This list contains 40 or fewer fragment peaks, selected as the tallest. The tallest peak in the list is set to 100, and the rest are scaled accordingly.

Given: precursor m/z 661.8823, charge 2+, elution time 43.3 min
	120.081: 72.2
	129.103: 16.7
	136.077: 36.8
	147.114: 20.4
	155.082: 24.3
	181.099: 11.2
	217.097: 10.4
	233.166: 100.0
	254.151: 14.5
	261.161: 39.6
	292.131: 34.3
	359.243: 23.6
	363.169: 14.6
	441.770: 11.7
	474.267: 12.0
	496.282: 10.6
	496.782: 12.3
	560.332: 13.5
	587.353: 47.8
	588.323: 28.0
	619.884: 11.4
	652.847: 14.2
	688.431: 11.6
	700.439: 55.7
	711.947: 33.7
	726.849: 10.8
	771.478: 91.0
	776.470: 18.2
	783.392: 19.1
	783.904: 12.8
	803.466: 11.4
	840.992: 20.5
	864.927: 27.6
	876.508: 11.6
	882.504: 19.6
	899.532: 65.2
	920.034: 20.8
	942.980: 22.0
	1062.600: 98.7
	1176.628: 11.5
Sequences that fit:
1. FIYQAILDLAR (very strong)
Modifications: none
Elemental formula: C63H99N15O16
Monoisotopic mass: 1321.7394 Da
Precursor error: +8.0 ppm
Matched intensity: 62%
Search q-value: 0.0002
Observed mass: 1321.750 Da
Residues the ladder does not order: F1-I2, L9-R11
Ion assignments: Imm-F (120.08) | Imm-Y (136.08) | a2 (233.17) | b2 (261.16) | int(YQ) (292.13) | y3 (359.24) | int(YQA) (363.17) | y4 (474.27) | y5 (587.35) | y6 (700.44) | y7 (771.48) | y8-NH3 (882.50) | y8 (899.53) | y9 (1062.60)

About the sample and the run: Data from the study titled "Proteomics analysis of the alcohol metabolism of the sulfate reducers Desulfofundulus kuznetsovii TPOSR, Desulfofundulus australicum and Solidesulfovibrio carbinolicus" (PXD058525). Conditions of this sample: material: cells; genotype: wild type; treatment: electron donor: ethanol; dose: 20 mM; medium: sulfate basal medium with cobalt and vitamin B12; time: mid-exponential phase. Enzyme used for proteolysis: trypsin. Which instrument and fragmentation? Orbitrap Exploris 480 and HCD.